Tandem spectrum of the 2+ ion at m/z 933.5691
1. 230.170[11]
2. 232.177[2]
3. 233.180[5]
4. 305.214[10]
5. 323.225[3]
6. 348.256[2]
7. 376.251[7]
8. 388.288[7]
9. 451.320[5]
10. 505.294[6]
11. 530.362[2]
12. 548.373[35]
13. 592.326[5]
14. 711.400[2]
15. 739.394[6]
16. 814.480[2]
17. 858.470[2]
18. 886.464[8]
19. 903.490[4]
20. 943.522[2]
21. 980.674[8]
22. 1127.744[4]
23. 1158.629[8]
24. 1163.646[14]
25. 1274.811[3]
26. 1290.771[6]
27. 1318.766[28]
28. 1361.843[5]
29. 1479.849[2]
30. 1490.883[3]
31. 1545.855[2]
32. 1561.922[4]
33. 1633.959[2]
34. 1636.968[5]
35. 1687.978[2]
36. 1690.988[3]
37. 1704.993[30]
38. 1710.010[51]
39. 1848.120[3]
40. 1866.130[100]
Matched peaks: 1866.130: precursor, 548.373: y2, 1318.766: b6, 305.214: tag ion, 980.674: y3, 886.464: b5, 376.251: b1, 505.294: b2, 1290.771: a6, 739.394: b4, 1361.843: y6, 451.320: y1, 592.326: b3, 1127.744: y4, 1274.811: y5, 1490.883: y7, 711.400: a4, 348.256: a1, 858.470: a5, 530.362: y2-H2O, 814.480: internal SFFK[TMTpro]
Putative IDs:
  [TMTpro]-AESFFK[TMTpro]PK[TMTpro], probability 0.99
Elemental formula: C70[13C]21H143N13[15N]6O21 | Error: +0.2 ppm | Cleavages seen: 7 of 7 | Taxon: Python bivittatus | Neutral mass: 1865.124 Da | Residues whose order the peaks leave open: none

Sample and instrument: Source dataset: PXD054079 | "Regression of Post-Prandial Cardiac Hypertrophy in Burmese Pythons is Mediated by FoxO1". Material from Python bivittatus was analysed. Ventricle lysed in SDS buffer, reduced/alkylated, SP3 digestion with Lys-C/trypsin, TMTpro 16-plex labelling, high-pH reversed-phase fractionation into 12 fractions, nano C18 LC on Q Exactive HF-X, HCD MS2 data-dependent top-15. Conditions of this sample: material: heart ventricle tissue; mixed: pooled feeding timepoints (TMT multiplex). Proteins were proteolysed with trypsin. Measurements were performed with Q Exactive HF-X as the instrument. Multiply charged fragments may be listed at their singly charged m/z, since the data were charge-deconvoluted.